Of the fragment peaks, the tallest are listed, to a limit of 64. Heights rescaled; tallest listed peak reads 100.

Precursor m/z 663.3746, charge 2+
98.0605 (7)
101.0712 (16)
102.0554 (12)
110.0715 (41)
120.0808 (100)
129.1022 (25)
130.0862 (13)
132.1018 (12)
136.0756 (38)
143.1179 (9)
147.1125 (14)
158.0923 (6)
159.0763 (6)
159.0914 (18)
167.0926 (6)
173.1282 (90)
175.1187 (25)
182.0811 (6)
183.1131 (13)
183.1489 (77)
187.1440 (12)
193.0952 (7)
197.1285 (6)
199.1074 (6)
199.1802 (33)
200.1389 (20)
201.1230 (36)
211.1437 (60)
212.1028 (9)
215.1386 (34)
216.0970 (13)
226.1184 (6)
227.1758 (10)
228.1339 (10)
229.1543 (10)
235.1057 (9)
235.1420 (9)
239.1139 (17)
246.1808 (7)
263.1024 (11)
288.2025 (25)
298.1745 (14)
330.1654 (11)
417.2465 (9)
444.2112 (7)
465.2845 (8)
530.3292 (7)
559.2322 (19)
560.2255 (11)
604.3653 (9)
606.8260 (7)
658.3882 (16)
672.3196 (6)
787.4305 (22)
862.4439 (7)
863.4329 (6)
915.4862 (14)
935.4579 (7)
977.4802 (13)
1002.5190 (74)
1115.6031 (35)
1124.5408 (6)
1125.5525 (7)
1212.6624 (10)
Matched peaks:
| m/z | ion |
|---|---|
| 175.1187 | y_1 +R |
| 288.2025 | y_2 +L |
| 417.2465 | y_3 +E |
| 530.3292 | y_4 +I |
| 658.3882 | y_5 +Q |
| 787.4305 | y_6 +E |
| 915.4862 | y_7 +Q |
| 1002.5190 | y_8 +S |
| 1115.6031 | y_9 +L |
| 1212.6624 | y_10 +P |
| 606.8260 | y_10^2 |
| 211.1437 | b_2 +LP |
| 158.0923 | y_1-NH3 |
| 183.1489 | a_2 |
| 298.1745 | PLS internal |
| 101.0712 | imm(Q) |
| 102.0554 | imm(E) |
Rank 1: LPLSQEQIELR (99%)
PTMs: none
Monoisotopic mass: 1324.7351 Da
Mass error: -0.3 ppm
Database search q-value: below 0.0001
Protein: Methylcrotonoyl-CoA carboxylase subunit alpha, mitochondrial (mccc1, A0A0R4IH35)
Location: 355-365
Neutral mass: 1324.735 Da

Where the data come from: In terms of species, the sample is from Danio rerio. Recorded for this sample: material: whole larvae; time: 6 days post fertilization. The proteins had been digested by trypsin. The instrument in this experiment was Q Exactive.